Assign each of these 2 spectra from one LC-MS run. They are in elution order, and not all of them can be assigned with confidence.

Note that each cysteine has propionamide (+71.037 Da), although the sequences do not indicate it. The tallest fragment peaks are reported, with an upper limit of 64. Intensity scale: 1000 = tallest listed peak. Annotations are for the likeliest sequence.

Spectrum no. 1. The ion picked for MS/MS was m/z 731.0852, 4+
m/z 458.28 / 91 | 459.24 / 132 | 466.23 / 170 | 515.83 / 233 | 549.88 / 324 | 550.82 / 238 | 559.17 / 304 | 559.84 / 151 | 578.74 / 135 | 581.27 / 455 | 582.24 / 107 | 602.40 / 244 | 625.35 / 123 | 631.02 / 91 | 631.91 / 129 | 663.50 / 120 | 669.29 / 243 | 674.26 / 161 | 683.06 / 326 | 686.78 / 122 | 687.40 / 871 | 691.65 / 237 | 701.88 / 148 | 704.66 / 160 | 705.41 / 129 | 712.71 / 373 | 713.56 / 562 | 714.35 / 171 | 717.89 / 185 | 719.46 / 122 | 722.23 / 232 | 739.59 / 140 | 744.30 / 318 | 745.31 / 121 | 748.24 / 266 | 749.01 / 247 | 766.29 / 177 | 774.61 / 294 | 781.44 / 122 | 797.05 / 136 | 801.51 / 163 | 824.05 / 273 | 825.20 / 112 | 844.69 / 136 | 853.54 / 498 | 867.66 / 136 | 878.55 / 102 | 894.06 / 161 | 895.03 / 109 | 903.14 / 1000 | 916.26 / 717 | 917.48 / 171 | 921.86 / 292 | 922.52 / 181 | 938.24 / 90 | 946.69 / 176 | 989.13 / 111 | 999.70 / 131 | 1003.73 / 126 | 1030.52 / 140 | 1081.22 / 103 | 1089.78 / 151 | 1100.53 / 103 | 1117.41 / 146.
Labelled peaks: y3 +YQR at 466.23, y4 +D at 581.27, y5 +Y at 744.30, y6 +G at 801.51, y7 +N(deam) at 916.26, y8 +N at 1030.52, y9 +S at 1117.41, y9(2+) at 559.17, b12(2+) at 712.71, b13(2+) +A at 748.24, b15(2+) +PL at 853.54, b16(2+) +V at 903.14, b17(2+) +S at 946.69, b18(2+) +N at 1003.73, b20(2+) +N(deam)G at 1089.78, b14(2+) or y14-H2O(2+) at 797.05, y4 isotope at 582.24, y5 isotope at 745.31
Putative IDs: {"ASPQYEDDYKNIAPLVSNN(deam)GYDYQR": 0.85, "ASPQYEDDYKNIAPLVSN(deam)NGYDYQR": 0.10}
The doubt is over which residue is modified.
Mods: deamidation on N19
Matched intensity: 38%

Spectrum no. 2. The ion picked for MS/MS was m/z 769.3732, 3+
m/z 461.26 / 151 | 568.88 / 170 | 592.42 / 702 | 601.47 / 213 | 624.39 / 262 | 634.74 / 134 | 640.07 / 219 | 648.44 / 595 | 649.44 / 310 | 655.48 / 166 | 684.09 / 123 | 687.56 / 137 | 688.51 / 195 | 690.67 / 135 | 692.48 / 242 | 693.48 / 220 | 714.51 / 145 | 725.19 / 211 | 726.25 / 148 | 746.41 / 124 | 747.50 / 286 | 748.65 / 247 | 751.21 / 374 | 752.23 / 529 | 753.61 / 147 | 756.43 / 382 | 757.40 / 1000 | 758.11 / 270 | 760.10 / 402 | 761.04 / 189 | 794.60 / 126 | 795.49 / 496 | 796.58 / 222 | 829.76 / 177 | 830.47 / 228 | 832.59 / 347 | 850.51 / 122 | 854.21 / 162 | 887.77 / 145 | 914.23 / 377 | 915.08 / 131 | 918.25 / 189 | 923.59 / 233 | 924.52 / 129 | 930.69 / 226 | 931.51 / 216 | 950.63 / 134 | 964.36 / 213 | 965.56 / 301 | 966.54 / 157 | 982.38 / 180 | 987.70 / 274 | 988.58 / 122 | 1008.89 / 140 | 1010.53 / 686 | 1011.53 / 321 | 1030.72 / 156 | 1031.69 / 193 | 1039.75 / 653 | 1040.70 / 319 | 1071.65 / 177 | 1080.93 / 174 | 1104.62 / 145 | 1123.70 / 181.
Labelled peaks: y6 at 648.44, y7 +F at 795.49, y8 +Q at 923.59, y9 +S at 1010.53, y10 +I at 1123.70, y18(2+) at 1039.75, b6 at 714.51, b10(2+) at 592.42, b12(2+) +IS at 692.48, b13(2+) +Q at 756.43, b15(2+) +FD at 887.77, b17(2+) +SI at 987.70, y6 isotope at 649.44, y7 isotope at 796.58, y8 isotope at 924.52, y9 isotope at 1011.53
Putative IDs: {"DLNQKN(deam)PNEEISQFDSISVK": 0.55, "DLN(deam)QKNPNEEISQFDSISVK": 0.20, "DLNQ(deam)KNPNEEISQFDSISVK": 0.10, "DLNQKNPN(deam)EEISQFDSISVK": 0.10}
The doubt is over which residue is modified.

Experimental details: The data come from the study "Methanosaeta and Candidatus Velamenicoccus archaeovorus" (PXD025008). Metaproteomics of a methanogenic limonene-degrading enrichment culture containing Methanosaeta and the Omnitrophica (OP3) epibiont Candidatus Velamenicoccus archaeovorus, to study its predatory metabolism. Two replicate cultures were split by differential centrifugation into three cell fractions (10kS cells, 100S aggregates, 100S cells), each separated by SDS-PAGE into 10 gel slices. Recorded for this sample: run type: fraction series; organism: Methanosaeta and Candidatus Velamenicoccus archaeovorus (enrichment culture); material: cells; medium: methanogenic medium with limonene as carbon source; extract: 10 000 S pellet (10kS cells); fraction: gel slice 02. The protease used was trypsin. The measurements used LTQ Orbitrap Velos as the mass spectrometer and CID for fragmentation. Fragment masses are of low resolution, good to about 0.5 m/z.